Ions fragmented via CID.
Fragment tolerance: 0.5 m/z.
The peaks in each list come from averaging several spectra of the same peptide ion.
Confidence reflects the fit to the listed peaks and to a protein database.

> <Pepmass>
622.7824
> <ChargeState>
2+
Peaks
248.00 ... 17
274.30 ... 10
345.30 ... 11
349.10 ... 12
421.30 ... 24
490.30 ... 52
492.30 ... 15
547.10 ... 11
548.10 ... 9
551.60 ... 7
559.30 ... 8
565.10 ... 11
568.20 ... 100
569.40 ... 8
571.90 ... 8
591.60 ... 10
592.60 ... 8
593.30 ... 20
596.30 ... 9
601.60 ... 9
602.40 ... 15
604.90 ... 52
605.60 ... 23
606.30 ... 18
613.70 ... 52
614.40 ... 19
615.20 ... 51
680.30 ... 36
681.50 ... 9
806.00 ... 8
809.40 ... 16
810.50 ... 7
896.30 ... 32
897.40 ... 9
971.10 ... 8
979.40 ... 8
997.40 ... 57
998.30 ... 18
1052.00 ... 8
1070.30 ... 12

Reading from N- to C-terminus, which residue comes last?
Arginine (R)

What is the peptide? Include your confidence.
SC[Carbamidomethyl]TSESTAFVR (confidence 0.99)

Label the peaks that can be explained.
421.30 y3 | 492.30 y4 | 593.30 y5 | 680.30 y6 | 809.40 y7 | 896.30 y8 | 997.40 y9 | 248.00 b2 | 349.10 b3 | 565.10 b5 | 1070.30 b10 | 979.40 y9-H2O | 490.30 y9-H2O++ | 547.10 b5-H2O | 613.70 precursor-H2O++ | 810.50 y7 iso1 | 897.40 y8 iso1 | 998.30 y9 iso1

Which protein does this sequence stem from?
Carnitine O-palmitoyltransferase 1, muscle isoform (Cpt1b, Q63704), residues 607 to 617.

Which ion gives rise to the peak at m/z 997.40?
m/z 997.40 corresponds to y9, i.e. the last 9 residues (TSESTAFVR), charge 1+.

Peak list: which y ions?
y3, y4, y5, y6, y7, y8 and y9.

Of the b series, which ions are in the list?
b2, b3, b5 and b10.